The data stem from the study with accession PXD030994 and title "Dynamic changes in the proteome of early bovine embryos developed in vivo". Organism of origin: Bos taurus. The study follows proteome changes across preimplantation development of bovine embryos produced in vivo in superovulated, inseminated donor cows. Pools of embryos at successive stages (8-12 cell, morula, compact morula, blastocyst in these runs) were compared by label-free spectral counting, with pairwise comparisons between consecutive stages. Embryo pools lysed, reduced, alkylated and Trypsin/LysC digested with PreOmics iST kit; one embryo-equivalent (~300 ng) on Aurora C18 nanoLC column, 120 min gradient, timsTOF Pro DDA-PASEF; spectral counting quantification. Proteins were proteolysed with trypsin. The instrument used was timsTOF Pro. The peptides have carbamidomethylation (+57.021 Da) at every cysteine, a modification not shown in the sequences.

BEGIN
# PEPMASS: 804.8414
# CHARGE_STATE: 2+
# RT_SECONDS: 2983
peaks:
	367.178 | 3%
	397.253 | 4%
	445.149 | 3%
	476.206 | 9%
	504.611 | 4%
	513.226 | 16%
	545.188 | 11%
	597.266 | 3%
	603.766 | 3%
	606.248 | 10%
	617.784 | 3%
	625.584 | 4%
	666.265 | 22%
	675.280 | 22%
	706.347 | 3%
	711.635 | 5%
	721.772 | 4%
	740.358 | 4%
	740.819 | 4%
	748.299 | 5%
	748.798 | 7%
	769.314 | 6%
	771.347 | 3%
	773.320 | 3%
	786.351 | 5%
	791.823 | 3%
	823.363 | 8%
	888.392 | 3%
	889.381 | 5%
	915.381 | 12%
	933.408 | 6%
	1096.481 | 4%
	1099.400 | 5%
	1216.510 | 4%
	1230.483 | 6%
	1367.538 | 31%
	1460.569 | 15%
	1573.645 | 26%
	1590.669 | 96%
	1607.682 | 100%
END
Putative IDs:
1. QLHDEYFYHDEL: 0.99
PTMs: none
Calculated mass: 1607.6892 Da
Error: -13.0 ppm
Matched intensity: 35%
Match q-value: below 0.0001
Source protein: Reticulocalbin-2 (RCN2, Q0VCQ9)
Position in protein: 306-317
Organism: Bos taurus
Identified fragments: y10 at 1367.538, y10-H2O²⁺ at 675.280, b10-NH3²⁺ at 666.265, y4 at 513.226, b11-NH3 at 1460.569, b7-H2O at 915.381, b5-NH3 at 606.248, y6 at 823.363, y9 at 1230.483, b6-NH3 at 769.314, b7 at 933.408, b6 at 786.351, b9-NH3 at 1216.510, b8 at 1096.481, y11²⁺ at 740.819